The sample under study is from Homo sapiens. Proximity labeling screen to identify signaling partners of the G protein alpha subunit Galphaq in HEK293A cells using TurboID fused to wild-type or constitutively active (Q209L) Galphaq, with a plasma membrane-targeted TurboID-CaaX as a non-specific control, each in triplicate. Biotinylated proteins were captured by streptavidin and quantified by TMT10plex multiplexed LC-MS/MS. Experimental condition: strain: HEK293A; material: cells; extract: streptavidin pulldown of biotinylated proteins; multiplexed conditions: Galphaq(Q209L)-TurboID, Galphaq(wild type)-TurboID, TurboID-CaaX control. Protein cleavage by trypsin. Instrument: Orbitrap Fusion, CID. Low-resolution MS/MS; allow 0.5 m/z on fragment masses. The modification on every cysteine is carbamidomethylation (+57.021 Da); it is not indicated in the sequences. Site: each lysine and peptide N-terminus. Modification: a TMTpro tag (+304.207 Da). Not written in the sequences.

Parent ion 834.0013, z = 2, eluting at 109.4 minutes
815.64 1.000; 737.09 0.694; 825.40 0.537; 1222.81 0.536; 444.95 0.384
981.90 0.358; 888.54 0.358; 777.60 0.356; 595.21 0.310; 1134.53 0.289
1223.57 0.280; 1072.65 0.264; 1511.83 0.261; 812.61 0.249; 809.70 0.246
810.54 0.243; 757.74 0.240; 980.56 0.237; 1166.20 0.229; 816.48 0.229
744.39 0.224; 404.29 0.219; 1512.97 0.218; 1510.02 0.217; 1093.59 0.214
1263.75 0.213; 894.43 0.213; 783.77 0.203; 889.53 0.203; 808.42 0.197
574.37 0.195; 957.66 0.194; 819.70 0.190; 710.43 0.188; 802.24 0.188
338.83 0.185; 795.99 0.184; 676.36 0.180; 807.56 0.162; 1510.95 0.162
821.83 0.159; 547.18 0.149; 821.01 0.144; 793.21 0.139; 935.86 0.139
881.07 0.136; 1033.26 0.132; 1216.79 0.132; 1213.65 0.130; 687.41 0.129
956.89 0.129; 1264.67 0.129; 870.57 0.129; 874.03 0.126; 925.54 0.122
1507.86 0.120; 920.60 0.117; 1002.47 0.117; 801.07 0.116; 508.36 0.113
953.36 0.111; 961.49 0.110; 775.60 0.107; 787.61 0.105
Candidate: VAVLGNVDSGK
Confidence: secure
Molecular formula: C61[13C]14H129N15[15N]4O22
Mass error: -1.8 ppm
Share of listed intensity explained: 23%
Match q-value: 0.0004
Precursor neutral mass: 1665.988 Da
Stretches of unproven order: A2-V3, N6-V7
Fragment matches: b1 (404.29), y2 (508.36), b3 (574.37), y3 (595.21), b4 (687.41), y4 (710.43), b5 (744.39), prec-H2O++ (825.40), b7 (957.66), y7 (980.56), b8 (1072.65), y8 (1093.59), b10 (1216.79), y10 (1263.75), y10 M+1 (1264.67)